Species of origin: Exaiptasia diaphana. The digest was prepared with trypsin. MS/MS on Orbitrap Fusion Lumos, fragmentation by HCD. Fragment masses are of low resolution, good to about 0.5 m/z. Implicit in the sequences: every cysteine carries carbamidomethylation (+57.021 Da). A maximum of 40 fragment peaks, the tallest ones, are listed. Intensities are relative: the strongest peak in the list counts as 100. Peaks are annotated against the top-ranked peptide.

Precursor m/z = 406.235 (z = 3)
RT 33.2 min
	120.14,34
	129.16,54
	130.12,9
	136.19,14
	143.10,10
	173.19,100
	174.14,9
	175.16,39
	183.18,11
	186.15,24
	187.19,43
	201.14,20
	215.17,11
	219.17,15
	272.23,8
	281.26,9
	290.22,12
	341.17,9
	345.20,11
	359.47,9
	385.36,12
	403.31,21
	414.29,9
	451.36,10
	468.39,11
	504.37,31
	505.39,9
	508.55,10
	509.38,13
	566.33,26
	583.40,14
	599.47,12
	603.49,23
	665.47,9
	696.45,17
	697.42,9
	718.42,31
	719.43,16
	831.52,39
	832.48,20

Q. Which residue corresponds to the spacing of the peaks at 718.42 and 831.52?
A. Gap of 113.10 observed, consistent with residue mass 113.08 for leucine or isoleucine (L/I).

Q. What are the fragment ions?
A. 175.16: y1 +R, 290.22: y2 +D, 403.31: y3 +L, 504.37: y4 +T, 603.49: y5 +V, 718.42: y6 +D, 831.52: y7 +L, 201.14: b2 +SI, 272.23: y2-H2O, 183.18: b2-H2O, 173.19: a2, 505.39: y4 M+1, 719.43: y6 M+1, 832.48: y7 M+1

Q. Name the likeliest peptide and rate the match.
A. {"SIGKLDVTLDR": "confident"}

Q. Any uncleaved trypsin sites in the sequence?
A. 1: after K4.

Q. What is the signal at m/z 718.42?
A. Ion: y6. m/z: 718.42. Corresponds to the last 6 residues (DVTLDR), charge 1+.